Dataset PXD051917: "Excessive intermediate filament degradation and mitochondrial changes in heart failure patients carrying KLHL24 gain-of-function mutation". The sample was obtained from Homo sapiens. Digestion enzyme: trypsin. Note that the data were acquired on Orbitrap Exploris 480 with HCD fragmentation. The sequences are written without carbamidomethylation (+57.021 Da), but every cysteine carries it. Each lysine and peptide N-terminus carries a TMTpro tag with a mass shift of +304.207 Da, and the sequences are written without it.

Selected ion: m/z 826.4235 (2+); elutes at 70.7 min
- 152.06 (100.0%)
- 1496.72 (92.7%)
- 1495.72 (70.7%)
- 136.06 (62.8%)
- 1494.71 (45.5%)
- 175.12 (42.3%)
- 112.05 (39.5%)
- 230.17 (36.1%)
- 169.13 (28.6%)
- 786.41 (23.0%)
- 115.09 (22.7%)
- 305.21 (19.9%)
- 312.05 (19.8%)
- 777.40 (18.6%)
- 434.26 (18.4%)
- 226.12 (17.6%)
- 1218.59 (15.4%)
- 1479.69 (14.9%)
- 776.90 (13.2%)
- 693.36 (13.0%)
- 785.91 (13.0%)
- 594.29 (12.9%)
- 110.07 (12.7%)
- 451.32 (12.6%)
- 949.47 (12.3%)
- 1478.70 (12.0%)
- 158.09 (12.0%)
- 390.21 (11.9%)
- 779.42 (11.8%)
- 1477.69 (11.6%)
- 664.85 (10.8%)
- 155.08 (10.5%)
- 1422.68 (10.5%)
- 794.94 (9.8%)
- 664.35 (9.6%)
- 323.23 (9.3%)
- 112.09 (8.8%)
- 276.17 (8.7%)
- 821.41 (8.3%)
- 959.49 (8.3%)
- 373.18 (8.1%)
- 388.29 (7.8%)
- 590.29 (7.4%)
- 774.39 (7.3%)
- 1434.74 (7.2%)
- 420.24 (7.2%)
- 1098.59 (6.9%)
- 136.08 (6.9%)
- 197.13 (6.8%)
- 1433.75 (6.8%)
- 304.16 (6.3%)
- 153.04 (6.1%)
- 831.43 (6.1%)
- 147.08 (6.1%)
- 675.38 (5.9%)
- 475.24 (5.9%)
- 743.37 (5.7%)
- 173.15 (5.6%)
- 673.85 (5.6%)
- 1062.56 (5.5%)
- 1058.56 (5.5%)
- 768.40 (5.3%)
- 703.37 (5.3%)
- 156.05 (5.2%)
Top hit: ECVQQLAENTR
Confidence: 0.99
Molecular formula: C61[13C]7H115N19[15N]2O24S; Error: +0.3 ppm; Explained intensity: 21%; Backbone bonds with an ion: 9 of 10; Species: Homo sapiens; Precursor neutral mass: 1650.832 Da
Ion assignments: 112.09 R-NH3 immonium, 158.09 y1-NH3, 175.12 y1, 276.17 y2, 305.21 cleaved tag, 373.18 y3-NH3, 390.21 y3, 434.26 b1, 590.29 y5, 594.29 b2, 693.36 b3, 703.37 y6, 821.41 b4, 831.43 y7, 949.47 b5, 959.49 y8, 1058.56 y9, 1062.56 b6, 1218.59 y10